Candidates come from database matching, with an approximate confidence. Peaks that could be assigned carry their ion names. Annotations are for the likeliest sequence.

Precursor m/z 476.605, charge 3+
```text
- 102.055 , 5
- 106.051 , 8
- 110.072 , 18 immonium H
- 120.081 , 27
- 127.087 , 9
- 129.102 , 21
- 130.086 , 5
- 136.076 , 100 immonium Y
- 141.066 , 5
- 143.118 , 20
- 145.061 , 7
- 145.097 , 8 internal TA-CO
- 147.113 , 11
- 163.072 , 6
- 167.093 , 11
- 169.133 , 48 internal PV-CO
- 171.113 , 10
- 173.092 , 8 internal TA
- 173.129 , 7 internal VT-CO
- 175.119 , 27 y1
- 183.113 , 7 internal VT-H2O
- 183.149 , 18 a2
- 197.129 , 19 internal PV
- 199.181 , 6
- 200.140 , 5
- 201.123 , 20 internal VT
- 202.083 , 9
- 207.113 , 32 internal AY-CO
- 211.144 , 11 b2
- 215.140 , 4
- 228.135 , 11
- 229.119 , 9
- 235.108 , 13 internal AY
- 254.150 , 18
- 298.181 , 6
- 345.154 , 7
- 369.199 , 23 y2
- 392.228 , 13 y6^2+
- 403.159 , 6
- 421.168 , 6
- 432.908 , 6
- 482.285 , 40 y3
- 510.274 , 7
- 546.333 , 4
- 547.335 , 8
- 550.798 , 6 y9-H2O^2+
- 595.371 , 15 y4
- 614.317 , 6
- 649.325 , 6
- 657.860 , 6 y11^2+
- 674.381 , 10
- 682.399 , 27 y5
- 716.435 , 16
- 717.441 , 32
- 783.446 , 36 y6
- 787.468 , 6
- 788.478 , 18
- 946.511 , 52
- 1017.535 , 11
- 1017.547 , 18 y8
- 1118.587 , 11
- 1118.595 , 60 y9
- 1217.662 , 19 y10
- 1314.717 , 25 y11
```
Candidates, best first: {"LPVTAYTSILH[Carbamidomethyl]R": "90%"}
Modified residues: carbamidomethylation on H11; Monoisotopic mass: 1426.7932 Da; Intensity explained: 60%; Bond coverage: 10 of 11; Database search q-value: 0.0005; Source protein: Succinate dehydrogenase cytochrome b556 subunit (sdhC, A0A0A8RQD1); Protein positions: 20-31; Neutral mass: 1426.793 Da

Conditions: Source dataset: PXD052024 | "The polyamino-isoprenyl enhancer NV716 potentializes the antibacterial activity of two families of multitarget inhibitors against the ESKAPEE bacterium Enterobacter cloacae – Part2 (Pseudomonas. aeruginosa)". organism=Pseudomonas aeruginosa BWHPSA046. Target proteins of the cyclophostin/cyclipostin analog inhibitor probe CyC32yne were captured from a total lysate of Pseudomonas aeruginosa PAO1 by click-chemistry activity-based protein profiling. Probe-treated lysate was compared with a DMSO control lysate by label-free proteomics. The sample: strain: PAO1; material: total cell lysate; extract: streptavidin enrichment of desthiobiotin-clicked proteins. The proteins were cleaved with trypsin. MS used: Q Exactive Plus. These are deconvoluted peaks, so an ion of higher charge, the precursor included, can appear at its 1+ m/z.